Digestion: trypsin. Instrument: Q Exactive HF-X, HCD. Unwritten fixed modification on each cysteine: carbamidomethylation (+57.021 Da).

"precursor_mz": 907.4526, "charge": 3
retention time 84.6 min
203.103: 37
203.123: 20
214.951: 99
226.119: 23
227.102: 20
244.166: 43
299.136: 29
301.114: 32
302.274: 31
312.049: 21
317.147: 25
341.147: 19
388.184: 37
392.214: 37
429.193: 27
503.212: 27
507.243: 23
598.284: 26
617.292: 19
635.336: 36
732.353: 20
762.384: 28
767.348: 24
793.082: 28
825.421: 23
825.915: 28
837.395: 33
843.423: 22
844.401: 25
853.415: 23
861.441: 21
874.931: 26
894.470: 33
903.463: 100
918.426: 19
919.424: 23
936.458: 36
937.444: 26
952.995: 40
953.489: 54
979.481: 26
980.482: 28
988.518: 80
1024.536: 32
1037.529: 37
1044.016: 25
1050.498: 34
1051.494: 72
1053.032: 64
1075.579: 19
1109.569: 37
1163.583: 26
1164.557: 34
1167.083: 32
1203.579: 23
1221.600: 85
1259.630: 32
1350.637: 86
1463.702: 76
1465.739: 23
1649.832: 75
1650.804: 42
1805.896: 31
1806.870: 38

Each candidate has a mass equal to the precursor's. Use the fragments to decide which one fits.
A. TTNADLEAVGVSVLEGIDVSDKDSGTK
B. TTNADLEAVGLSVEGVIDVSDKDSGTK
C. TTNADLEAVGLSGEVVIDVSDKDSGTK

Pick A, TTNADLEAVGVSVLEGIDVSDKDSGTK.

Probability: 0.99
Ions assigned:
203.103: b(2)
299.136: b(3)-H2O
301.114: int(NAD)
317.147: b(3)
388.184: b(4)
392.214: y(4)
503.212: b(5)
507.243: y(5)
598.284: b(6)-H2O
635.336: y(6)
732.353: y(14)²⁺
825.421: y(16)²⁺
837.395: y(8)
894.470: y(18)-H2O²⁺
903.463: y(18)²⁺
919.424: y(9)-NH3
936.458: y(9)
952.995: y(19)²⁺
953.489: y(19)²⁺ 13C
988.518: y(20)²⁺
1044.016: y(21)-H2O²⁺
1051.494: y(10)
1053.032: y(21)²⁺
1109.569: y(22)²⁺
1164.557: y(11)
1167.083: y(23)²⁺
1203.579: y(12)-H2O
1221.600: y(12)
1259.630: y(25)²⁺
1350.637: y(13)
1463.702: y(14)
1649.832: y(16)
1805.896: y(18)